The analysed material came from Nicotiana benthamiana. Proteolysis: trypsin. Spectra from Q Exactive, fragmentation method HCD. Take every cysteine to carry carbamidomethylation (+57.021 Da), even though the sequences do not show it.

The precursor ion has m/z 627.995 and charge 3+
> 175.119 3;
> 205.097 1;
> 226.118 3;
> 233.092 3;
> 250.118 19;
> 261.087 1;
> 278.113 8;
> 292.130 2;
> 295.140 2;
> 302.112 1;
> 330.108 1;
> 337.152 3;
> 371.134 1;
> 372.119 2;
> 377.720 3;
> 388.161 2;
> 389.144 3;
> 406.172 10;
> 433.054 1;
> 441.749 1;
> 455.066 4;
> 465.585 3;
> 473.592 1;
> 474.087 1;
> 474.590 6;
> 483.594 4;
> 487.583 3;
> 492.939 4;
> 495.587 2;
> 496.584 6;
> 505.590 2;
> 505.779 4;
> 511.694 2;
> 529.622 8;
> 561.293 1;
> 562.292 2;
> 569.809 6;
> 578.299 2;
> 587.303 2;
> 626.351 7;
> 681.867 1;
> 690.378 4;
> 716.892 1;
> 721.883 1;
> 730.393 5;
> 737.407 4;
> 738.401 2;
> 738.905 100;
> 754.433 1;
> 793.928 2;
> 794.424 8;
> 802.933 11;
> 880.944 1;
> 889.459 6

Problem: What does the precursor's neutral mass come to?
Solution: Computed: 1880.963 Da. Method: (m/z − 1.00728) × 3.

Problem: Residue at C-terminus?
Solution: R, arginine.

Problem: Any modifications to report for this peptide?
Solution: The answer is no.

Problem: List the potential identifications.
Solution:
- NYQPQLQQQPPRQTR (99%)

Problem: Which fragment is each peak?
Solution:
- 738.905: y12++
- 250.118: a2+
- 802.933: y13++
- 406.172: b3+
- 278.113: b2+
- 794.424: y13-NH3++
- 626.351: y10++
- 569.809: y9++
- 730.393: y12-NH3++
- 492.939: y12+++
- 690.378: y11++
- 505.779: y8++
- 737.407: y6-NH3+
- 175.119: y1+
- 377.720: y6++
- 389.144: b3-NH3+
- 226.118: internal-QP
- 793.928: y13-H2O++
- 292.130: internal-YQ
- 388.161: b3-H2O+
- 754.433: y6+
- 561.293: y9-NH3++
- 261.087: b2-NH3+
- 441.749: y7++
- 681.867: y11-NH3++